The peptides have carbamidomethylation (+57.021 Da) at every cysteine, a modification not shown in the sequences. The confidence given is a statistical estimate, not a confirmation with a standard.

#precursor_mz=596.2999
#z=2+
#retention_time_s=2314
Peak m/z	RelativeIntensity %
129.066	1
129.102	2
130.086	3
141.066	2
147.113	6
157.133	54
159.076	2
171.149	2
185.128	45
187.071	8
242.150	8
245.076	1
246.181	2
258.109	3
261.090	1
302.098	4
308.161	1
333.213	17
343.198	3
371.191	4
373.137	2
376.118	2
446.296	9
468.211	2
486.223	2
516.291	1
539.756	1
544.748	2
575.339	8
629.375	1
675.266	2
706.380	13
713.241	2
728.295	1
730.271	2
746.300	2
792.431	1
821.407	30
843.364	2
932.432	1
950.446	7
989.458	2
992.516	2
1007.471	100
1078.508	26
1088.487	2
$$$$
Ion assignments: 147.113 y(1), 246.181 y(2), 333.213 y(3), 446.296 y(4), 575.339 y(5), 706.380 y(6), 821.407 y(7), 950.446 y(8), 1007.471 y(9), 1078.508 y(10), 539.756 y(10)++, 185.128 b(2), 242.150 b(3), 371.191 b(4), 486.223 b(5), 746.300 b(7), 129.102 y(1)-H2O, 130.086 y(1)-NH3, 932.432 y(8)-H2O, 989.458 y(9)-H2O, 468.211 b(5)-H2O, 728.295 b(7)-H2O, 157.133 a(2), 343.198 a(4), 129.066 int(AG), 159.076 int(GE-CO), 187.071 int(GE), 245.076 int(ED), 258.109 int(AGE), 261.090 int(ME), 302.098 int(GED), 373.137 int(AGED), 376.118 int(EDM)
Putative peptide: LAGEDMEISVK
P(correct): 99%
Chemical formula: C50H86N12O19S | Theoretical neutral mass: 1190.5853 Da | Error: -0.0 ppm | Explained intensity: 95% | Taxon: Homo sapiens | Observed mass: 1190.585 Da | Order taken from the database: none

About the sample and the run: The material is from Homo sapiens. Fragmentation type: HCD.